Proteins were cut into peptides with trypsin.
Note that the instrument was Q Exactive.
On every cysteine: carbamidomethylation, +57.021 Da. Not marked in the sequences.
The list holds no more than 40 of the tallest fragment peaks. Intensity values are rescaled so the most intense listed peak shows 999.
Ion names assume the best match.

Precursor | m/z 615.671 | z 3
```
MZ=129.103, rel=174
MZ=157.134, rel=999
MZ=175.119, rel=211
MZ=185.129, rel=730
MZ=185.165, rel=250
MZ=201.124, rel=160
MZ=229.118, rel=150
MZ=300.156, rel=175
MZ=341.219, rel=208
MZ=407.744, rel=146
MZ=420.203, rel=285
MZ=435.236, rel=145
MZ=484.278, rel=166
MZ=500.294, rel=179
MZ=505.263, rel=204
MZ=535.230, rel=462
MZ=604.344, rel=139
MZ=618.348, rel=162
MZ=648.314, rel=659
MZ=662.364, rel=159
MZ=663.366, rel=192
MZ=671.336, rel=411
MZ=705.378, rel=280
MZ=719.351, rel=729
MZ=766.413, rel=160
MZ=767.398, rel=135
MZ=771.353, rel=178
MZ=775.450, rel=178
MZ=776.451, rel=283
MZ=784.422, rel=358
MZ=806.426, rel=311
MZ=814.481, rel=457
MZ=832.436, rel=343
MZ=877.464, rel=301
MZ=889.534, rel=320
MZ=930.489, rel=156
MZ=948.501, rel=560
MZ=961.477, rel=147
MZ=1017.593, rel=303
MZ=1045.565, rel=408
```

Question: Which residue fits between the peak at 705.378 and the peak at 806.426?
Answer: Peak-to-peak difference 101.048; matches threonine (T), residue mass 101.048.

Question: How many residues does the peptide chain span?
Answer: Residues: 19.

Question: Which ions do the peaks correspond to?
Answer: 505.263 [y5], 618.348 [y6], 705.378 [y7], 806.426 [y8], 877.464 [y9], 948.501 [y10], 185.129 [b2], 300.156 [b3], 671.336 [b7], 784.422 [b8], 129.103 [y1-H2O], 201.124 [y2-NH3], 930.489 [y10-H2O], 766.413 [b8-H2O], 767.398 [b8-NH3], 157.134 [a2]

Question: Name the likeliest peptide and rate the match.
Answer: LADSGLNIIAATSLTDAAK
Certainty: high
Looks chimeric with: VLQLLNLPYR, 2+, precursor 614.87. Ions: 175.119 [y1], 341.219 [b3], 435.236 [y3], 662.364 [y5], 775.450 [y6]